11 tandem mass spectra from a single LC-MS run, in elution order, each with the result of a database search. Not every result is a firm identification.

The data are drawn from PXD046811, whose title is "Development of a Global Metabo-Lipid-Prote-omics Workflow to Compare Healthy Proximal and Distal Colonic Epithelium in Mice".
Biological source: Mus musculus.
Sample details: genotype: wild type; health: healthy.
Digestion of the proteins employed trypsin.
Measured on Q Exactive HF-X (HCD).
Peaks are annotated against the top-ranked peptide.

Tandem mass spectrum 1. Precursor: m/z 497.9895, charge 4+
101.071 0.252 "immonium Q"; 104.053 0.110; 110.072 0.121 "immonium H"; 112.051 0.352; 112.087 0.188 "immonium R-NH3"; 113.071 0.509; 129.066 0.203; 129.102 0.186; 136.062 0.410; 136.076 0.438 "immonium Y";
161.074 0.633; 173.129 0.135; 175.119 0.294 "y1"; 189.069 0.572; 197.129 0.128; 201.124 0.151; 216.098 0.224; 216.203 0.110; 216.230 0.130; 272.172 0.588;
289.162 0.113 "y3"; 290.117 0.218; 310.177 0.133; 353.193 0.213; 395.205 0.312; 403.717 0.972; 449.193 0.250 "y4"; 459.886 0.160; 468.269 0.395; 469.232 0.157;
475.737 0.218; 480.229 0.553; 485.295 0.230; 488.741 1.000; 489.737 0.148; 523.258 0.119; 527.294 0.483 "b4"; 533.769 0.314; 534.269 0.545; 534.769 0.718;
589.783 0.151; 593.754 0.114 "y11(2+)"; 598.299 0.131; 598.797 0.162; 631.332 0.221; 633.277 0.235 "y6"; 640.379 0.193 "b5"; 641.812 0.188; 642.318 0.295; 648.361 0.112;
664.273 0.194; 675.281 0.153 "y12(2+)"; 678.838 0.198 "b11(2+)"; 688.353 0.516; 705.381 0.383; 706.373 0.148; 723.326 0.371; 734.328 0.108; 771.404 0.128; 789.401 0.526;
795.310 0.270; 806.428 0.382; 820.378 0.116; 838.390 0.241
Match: LRQEIYSSHNQPSC[Carbamidomethyl]GGR [good, 90%]
Cleavages seen: 7 of 16 | Protein: Protein POF1B (Pof1b, Q8K4L4)

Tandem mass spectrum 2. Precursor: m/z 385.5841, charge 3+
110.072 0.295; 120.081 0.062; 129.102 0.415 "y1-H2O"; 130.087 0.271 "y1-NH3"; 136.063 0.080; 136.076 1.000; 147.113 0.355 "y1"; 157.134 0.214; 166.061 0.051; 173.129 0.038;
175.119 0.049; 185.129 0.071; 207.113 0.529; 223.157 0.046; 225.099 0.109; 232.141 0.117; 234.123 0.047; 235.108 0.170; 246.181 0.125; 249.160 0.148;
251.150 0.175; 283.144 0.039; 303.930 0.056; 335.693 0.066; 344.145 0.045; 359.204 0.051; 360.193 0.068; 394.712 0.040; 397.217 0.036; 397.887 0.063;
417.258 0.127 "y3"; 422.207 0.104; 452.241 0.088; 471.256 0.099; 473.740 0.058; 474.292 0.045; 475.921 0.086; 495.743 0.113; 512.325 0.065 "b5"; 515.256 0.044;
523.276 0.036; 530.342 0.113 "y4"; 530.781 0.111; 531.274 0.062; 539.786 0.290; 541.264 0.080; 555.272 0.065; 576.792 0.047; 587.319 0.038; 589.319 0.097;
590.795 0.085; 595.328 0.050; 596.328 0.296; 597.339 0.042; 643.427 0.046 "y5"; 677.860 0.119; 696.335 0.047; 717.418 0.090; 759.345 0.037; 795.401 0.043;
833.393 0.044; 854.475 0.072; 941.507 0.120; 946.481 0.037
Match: KLQAALINRK [good, 90%]
Cleavages seen: 4 of 9 | Protein: Golgb1 protein (Golgb1, B2RWW2)
Another precursor seems to contribute: LAYLHSHKDEVVK, charge 4, m/z 385.46; its peaks: 185.129 (b2) | 246.181 (y2) | 474.292 (y4) | 589.319 (y5) | 717.418 (y6) | 854.475 (y7) | 941.507 (y8)

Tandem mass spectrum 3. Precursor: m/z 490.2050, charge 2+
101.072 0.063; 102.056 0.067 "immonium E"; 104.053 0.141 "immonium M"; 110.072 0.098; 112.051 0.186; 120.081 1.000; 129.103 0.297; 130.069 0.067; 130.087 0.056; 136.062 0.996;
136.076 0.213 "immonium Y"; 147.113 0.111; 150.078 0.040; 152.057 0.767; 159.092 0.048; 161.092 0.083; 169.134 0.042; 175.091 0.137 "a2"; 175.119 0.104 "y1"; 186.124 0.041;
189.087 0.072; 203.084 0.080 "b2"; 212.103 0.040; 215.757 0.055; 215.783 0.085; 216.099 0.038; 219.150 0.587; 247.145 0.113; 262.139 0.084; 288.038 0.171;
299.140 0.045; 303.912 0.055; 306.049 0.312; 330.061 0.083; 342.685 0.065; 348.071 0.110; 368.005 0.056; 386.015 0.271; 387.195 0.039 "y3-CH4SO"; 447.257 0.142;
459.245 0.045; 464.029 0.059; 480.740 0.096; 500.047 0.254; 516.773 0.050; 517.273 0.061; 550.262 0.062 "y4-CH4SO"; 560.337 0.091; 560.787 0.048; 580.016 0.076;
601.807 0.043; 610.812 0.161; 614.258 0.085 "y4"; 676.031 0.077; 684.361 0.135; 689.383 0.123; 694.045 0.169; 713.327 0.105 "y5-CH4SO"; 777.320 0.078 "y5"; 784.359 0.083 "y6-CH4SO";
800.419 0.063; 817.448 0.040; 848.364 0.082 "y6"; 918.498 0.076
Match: MAYYEM[Oxidation]R [good, 90%]
Cleavages seen: 4 of 6 | Protein: N-acylneuraminate cytidylyltransferase (Cmas, Q99KK2)

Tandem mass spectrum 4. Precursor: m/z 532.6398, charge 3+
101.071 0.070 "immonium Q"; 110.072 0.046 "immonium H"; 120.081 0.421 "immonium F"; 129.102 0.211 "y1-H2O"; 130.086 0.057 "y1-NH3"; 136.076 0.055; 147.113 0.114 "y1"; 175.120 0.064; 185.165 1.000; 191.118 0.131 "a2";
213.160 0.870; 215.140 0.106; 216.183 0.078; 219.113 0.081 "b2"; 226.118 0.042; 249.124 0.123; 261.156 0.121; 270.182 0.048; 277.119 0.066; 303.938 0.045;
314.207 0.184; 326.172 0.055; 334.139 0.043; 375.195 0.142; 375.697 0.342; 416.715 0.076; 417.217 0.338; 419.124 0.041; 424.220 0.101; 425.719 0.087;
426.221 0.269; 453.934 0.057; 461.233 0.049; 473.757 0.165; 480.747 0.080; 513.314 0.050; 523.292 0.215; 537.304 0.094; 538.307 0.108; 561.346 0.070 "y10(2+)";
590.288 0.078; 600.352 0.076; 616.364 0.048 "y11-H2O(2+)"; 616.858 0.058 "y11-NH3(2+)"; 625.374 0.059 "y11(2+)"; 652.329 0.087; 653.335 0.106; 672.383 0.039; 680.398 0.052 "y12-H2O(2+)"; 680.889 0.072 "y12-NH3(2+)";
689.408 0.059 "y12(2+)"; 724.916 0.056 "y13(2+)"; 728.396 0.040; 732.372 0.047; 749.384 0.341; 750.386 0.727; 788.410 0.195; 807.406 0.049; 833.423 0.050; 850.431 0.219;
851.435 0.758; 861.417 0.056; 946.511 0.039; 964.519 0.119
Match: FAQQSLSLLRPAHK [good, 90%]
Cleavages seen: 5 of 13 | Protein: Nicotinate phosphoribosyltransferase (Naprt, Q8CC86)
Another precursor seems to contribute: VLTPDLYNK, charge 2, m/z 531.80; its peaks: 213.160 (b2) | 261.156 (y2) | 314.207 (b3) | 424.220 (y3) | 537.304 (y4) | 652.329 (y5) | 749.384 (y6) | 850.431 (y7)

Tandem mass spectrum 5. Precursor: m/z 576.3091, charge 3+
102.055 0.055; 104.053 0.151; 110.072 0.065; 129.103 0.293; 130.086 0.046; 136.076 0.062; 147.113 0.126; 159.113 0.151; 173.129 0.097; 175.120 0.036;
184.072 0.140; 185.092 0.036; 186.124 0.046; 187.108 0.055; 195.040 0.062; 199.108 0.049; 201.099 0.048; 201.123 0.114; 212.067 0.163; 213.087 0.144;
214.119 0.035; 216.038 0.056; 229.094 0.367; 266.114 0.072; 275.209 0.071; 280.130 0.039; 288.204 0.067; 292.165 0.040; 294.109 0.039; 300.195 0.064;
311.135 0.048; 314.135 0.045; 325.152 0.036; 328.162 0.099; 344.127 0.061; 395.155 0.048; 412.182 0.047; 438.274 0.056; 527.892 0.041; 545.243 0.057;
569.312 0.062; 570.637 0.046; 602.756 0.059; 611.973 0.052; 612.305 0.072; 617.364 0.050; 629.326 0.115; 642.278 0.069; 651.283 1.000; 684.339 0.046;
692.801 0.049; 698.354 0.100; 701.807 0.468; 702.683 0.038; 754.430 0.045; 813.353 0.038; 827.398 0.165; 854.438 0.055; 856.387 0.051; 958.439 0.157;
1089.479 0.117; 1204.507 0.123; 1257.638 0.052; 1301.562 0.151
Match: unknown
Seems to contain ions of: NNVTPDMMEEMYKK, charge 3, m/z 577.26; its peaks: 147.113 (y1) | 229.094 (b2) | 275.209 (y2) | 328.162 (b3) | 438.274 (y3) | 569.312 (y4) | 698.354 (y5) | 827.398 (y6) | 958.439 (y7) | 1089.479 (y8) | 1204.507 (y9) | 1301.562 (y10)

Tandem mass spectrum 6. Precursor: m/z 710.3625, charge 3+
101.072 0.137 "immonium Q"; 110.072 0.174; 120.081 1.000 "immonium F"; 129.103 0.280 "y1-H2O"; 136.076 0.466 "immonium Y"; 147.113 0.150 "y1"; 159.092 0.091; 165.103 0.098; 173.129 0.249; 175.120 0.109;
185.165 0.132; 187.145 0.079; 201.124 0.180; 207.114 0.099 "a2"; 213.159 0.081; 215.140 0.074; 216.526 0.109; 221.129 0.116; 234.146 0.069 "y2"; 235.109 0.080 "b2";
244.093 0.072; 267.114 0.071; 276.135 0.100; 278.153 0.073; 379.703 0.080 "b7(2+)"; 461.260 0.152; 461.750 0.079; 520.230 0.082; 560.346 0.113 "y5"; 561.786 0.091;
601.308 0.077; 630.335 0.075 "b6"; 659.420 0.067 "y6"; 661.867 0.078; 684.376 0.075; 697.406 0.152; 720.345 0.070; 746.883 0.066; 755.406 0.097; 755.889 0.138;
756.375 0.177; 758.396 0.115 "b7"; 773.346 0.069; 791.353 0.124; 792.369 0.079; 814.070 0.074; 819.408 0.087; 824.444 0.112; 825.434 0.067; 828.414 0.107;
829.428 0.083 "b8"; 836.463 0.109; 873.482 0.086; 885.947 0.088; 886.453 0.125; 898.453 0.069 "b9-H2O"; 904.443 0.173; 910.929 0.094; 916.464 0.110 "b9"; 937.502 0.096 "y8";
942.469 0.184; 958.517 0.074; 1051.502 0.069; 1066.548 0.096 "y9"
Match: SFRPAAQASFEDYVVNISK [firm, 99%]
Cleavages seen: 11 of 18 | Protein: E3 ubiquitin-protein ligase Trim36 (Trim36, Q80WG7)

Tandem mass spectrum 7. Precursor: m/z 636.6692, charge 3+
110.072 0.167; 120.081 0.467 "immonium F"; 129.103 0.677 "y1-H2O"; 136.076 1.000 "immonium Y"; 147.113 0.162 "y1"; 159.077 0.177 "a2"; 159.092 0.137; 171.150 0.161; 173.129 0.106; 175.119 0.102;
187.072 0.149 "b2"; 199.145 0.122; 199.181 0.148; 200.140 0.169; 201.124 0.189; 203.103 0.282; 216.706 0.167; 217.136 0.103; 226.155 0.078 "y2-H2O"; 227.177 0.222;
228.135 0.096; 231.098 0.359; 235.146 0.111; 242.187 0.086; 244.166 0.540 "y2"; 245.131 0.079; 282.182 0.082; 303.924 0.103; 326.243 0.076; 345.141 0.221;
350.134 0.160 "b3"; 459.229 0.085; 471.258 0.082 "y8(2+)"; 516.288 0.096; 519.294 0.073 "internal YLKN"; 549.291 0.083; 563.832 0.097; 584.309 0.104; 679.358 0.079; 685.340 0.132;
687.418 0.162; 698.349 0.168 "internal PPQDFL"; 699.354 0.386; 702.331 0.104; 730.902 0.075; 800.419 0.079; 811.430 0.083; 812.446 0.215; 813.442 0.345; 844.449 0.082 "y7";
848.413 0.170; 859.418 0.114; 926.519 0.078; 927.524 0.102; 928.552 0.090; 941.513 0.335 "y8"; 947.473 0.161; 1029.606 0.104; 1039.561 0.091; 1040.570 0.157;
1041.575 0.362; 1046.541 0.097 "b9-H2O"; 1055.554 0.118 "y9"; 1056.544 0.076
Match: DAYVYLKNPPQDFLPK [good, 90%]
Cleavages seen: 7 of 15 | Protein: MICOS complex subunit Mic27 (Apool, Q78IK4)

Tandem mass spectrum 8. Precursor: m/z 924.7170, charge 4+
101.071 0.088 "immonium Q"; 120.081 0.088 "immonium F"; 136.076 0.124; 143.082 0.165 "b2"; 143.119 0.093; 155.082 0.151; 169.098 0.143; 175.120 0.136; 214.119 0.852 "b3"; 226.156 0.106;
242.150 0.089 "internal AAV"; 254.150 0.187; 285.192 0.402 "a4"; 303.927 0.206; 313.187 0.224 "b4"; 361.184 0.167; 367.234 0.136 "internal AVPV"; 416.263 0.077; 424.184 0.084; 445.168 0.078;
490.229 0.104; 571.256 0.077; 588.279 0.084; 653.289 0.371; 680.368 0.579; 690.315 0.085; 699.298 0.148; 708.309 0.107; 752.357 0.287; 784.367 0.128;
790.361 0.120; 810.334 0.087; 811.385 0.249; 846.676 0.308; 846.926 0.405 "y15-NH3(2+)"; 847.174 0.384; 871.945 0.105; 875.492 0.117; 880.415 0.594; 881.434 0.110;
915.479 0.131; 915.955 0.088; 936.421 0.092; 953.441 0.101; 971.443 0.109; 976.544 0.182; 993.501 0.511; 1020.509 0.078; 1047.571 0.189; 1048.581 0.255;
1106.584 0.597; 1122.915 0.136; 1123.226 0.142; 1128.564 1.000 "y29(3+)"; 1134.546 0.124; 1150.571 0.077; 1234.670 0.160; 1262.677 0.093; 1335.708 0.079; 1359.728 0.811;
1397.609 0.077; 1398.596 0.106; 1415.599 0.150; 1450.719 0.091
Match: AAAVPVEFKEHHLSEVQNMASEEKLEQVLSSMK [tentative, 60%]

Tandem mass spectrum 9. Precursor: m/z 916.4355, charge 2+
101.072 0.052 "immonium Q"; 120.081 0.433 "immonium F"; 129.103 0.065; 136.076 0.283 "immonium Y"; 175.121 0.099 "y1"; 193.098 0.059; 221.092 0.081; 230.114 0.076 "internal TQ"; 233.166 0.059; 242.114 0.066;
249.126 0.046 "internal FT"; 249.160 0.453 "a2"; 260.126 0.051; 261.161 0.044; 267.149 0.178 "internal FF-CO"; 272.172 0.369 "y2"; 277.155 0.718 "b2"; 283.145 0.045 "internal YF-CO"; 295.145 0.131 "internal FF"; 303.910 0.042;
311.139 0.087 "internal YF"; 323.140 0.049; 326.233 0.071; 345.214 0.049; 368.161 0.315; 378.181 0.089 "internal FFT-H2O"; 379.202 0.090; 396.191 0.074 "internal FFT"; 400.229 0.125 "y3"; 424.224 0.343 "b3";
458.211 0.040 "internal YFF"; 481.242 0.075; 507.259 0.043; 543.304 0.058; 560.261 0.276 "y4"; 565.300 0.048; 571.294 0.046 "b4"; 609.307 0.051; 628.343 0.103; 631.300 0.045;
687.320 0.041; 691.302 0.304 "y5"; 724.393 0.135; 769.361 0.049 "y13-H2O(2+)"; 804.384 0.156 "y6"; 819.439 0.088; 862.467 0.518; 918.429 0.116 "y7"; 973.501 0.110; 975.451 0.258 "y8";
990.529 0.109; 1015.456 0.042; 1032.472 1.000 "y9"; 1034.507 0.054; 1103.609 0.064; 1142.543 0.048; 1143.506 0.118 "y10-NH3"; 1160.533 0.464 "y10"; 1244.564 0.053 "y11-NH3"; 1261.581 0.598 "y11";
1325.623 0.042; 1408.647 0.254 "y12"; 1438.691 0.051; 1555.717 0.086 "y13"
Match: LYFFTQGGNLMC[Carbamidomethyl]QPR [firm, 99%]
Cleavages seen: 13 of 14 | Protein: DCC-interacting protein 13-beta (Appl2, Q8K3G9)

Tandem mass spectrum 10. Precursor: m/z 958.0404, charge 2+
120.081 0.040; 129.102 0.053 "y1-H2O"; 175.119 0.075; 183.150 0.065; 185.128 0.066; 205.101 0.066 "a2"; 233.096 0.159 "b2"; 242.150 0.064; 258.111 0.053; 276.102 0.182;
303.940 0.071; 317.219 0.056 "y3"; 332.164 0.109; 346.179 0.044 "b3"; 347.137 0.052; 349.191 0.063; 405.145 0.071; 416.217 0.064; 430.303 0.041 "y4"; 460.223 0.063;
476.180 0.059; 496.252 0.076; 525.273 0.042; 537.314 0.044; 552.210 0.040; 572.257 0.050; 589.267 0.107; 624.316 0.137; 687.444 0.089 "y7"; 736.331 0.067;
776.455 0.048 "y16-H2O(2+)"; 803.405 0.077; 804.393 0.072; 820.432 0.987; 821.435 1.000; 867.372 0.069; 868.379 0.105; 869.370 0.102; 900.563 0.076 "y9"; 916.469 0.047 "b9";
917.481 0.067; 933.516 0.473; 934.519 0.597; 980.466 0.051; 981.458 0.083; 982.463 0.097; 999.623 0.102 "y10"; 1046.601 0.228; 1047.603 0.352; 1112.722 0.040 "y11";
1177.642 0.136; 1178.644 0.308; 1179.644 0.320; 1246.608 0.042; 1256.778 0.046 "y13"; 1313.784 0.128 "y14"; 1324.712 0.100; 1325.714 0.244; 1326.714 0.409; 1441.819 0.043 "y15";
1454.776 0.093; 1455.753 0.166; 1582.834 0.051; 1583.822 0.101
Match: TMIQQGGSIVNVGSIIGLK [good, 90%]
Cleavages seen: 11 of 18 | Protein: 3-oxoacyl-[acyl-carrier-protein] reductase (Cbr4, Q91VT4)
Another precursor seems to contribute: LAM[Oxidation]QEFMILPVGASSFR, charge 2, m/z 956.99; its peaks: 175.119 (y1) | 185.128 (b2) | 332.164 (b3) | 460.223 (b4) | 496.252 (y4) | 589.267 (b5) | 624.316 (y6) | 736.331 (b6) | 820.432 (y8) | 867.372 (b7) | 933.516 (y9) | 980.466 (b8) | 1046.601 (y10) | 1177.642 (y11) | 1324.712 (y12)

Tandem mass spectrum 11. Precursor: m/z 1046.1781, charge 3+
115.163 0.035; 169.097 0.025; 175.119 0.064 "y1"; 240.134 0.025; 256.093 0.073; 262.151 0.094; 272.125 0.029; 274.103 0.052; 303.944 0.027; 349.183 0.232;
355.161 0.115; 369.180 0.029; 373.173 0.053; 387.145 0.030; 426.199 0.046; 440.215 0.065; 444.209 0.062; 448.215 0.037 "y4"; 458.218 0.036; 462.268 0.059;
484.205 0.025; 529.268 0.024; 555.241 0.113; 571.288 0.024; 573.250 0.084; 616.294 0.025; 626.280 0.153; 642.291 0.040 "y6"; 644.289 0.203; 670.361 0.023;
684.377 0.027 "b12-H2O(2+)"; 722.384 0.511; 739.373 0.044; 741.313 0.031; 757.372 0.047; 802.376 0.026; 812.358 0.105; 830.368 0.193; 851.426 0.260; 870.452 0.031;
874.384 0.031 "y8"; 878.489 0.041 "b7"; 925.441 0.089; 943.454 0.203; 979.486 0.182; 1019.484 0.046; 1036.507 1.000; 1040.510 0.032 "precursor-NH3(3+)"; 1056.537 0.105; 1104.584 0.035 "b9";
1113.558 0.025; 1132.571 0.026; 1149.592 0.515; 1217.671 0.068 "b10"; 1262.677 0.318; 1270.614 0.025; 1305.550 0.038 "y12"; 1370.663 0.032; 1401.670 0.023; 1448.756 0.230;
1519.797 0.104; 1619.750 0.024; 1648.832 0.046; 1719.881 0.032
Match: FRLNFLSPELPAVAEFSTNETMGHSADR [good, 90%]
Cleavages seen: 8 of 27 | Protein: Trifunctional enzyme subunit beta, mitochondrial (Hadhb, Q99JY0)